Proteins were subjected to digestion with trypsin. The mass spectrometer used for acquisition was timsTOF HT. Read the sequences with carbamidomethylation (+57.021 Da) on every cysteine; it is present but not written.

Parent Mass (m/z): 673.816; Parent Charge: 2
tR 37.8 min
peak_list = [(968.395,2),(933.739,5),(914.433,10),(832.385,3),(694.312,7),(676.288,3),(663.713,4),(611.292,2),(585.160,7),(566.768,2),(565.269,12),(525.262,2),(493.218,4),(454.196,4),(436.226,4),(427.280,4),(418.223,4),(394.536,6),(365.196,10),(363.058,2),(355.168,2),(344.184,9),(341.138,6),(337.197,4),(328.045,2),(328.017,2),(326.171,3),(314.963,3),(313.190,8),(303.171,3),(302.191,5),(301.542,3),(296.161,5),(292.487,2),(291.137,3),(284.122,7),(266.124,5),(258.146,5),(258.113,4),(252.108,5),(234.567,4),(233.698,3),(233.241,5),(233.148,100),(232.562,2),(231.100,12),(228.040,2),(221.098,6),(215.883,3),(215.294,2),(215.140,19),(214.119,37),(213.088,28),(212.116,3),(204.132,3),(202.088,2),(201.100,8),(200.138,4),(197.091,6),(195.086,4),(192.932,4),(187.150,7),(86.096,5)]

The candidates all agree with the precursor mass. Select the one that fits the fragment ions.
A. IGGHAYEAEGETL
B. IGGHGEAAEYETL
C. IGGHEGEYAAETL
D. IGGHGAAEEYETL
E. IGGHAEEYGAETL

Answer: E (IGGHAEEYGAETL). How many b and y ions does each candidate match? 4 for A, 4 for B, 3 for C, 4 for D and 6 for E.

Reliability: 0.99
Peak assignments: 86.10 immonium L/I, 200.14 a3, 215.14 y2-H2O, 233.15 y2, 252.11 internal-GGH, 266.12 internal-GHA, 337.20 a4, 344.18 y3-H2O, 365.20 b4, 418.22 b5-H2O, 436.23 b5, 493.22 b10²⁺, 565.27 b6, 694.31 b7